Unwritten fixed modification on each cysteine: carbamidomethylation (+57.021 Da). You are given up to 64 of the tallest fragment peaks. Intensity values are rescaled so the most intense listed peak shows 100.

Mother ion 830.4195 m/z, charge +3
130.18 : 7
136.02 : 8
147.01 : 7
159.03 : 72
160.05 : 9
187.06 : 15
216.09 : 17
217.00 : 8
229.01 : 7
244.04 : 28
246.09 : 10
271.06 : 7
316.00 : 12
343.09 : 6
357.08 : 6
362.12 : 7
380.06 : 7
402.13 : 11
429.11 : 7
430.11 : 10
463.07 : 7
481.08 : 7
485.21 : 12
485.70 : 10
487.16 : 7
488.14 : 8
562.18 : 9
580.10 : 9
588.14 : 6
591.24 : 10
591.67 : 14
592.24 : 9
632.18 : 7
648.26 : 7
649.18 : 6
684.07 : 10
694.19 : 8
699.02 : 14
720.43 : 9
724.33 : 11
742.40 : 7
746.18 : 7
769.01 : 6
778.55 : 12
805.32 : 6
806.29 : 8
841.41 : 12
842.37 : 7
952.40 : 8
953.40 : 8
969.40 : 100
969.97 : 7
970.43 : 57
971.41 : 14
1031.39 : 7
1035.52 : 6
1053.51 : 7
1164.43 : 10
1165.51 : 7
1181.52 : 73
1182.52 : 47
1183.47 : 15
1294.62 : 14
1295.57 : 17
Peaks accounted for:
y1: 147.01
y2: 246.09
y4: 488.14
y8: 969.40
y8(2+): 485.21
y10: 1181.52
y10(2+): 591.24
y11: 1294.62
y11(2+): 648.26
y14(2+): 805.32
b2: 187.06
b3: 244.04
b4: 430.11
y2-17: 229.01
y3-18: 357.08
y8-17: 952.40
b12-18(2+): 694.19
a3: 216.09
a4: 402.13
imm Y: 136.02
imm W: 159.03
y10 13C: 1182.52
Putative peptide: SVGWWTYSEVLPDPNNRIEVK (99%)
Modifications: none; Organism: Trichodesmium erythraeum; Residues the ladder does not order: S1-V2, W5-Y7, S8-V10, P12-D13, P14-R17, I18-E19

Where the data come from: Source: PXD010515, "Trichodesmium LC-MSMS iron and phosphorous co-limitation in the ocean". The sample was prepared from Trichodesmium erythraeum IMS101. Conditions of this sample: strain: IMS101. Protease: trypsin. Recorded on Orbitrap Fusion. Fragment masses are of low resolution, good to about 0.5 m/z.